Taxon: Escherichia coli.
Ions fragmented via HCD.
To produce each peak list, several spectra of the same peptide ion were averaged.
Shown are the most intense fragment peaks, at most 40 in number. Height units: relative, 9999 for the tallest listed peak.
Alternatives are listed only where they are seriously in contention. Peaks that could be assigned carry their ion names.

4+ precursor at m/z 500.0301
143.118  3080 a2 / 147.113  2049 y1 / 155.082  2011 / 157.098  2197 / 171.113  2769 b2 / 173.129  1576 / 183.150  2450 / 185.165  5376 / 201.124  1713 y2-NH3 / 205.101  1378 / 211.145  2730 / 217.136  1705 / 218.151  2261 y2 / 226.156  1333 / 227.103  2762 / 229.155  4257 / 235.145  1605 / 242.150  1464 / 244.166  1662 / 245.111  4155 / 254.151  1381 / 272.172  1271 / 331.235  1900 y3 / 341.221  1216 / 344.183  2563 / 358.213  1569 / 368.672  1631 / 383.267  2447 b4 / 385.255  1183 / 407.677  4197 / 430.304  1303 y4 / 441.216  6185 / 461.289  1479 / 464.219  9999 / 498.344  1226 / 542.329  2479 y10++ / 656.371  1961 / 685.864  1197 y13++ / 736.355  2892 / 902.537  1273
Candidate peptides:
1. AVIVIMGDDPKEDLAVLAK	fairly high
Modified residues: none | Elemental formula: C89H153N21O28S | Matched intensity: 22% | Backbone bonds with an ion: 8 of 18 | Protein's organism: Escherichia coli